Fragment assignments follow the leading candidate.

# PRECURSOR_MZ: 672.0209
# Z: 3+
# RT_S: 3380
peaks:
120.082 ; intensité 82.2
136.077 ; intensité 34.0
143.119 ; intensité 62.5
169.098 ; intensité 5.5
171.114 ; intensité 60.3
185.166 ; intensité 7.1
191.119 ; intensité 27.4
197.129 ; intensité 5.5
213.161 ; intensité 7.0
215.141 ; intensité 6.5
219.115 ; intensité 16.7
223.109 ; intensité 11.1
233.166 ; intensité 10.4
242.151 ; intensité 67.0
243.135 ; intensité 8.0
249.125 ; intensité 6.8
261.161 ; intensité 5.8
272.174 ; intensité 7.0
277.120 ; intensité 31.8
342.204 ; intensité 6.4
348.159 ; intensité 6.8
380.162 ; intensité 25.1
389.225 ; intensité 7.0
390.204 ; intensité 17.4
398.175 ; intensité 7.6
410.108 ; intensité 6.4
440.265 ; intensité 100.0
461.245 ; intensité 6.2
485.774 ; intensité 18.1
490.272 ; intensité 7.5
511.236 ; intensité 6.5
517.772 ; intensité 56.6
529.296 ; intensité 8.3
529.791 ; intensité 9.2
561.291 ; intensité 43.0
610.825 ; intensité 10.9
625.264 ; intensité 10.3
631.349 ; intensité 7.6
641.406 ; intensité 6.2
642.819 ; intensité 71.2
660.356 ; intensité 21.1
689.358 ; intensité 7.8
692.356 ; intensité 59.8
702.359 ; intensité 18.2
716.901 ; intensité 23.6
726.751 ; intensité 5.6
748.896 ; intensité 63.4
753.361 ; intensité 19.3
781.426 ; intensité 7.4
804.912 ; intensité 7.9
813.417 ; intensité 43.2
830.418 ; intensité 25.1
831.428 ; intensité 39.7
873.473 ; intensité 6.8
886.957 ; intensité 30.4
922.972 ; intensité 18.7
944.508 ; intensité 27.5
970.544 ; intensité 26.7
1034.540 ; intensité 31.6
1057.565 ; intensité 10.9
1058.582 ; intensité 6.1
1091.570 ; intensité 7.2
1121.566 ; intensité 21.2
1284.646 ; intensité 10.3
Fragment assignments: y5 at 625.264 | y6 at 753.361 | y9 at 1034.540 | y9^2 at 517.772 | y10 at 1121.566 | y10^2 at 561.291 | y11 at 1284.646 | y11^2 at 642.819 | y12^2 at 692.356 | y13^2 at 748.896 | y14^2 at 813.417 | y15^2 at 886.957 | b2 at 171.114 | b3 at 242.151 | b4 at 389.225 | b6 at 631.349 | y6-CH4SO at 689.358 | y9-CH4SO at 970.544 | y9-CH4SO^2 at 485.774 | y10-CH4SO at 1057.565 | y11-CH4SO^2 at 610.825 | y12-CH4SO^2 at 660.356 | y13-CH4SO^2 at 716.901 | y14-NH3^2 at 804.912 | a2 at 143.119 | int. PA at 169.098 | int. LV-CO at 185.166 | int. AF-CO at 191.119 | int. LV at 213.161 | int. EL-CO at 215.141 | int. AF at 219.115 | int. EL at 243.135 | int. FE-CO at 249.125 | int. FE at 277.120 | int. ELV at 342.204 | int. AFE at 348.159 | int. FEL at 390.204 | int. LAFE at 461.245 | imm. F at 120.082 | imm. Y at 136.077
Leading candidate: GLAFELVYSPAIKDSTM[Oxidation]R
Reliability: almost certain, 99%
PTMs: oxidation on M17 | Error: +8.3 ppm | Backbone bonds with an ion: 10 of 17 | Protein: Ribonuclease P protein subunit p30 (RPP30, P78346) | Residues: 149-166 | Taxon: Homo sapiens | Measured neutral mass: 2013.041 Da

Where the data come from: This one is from Homo sapiens. The digestion used trypsin. Fragmentation: HCD.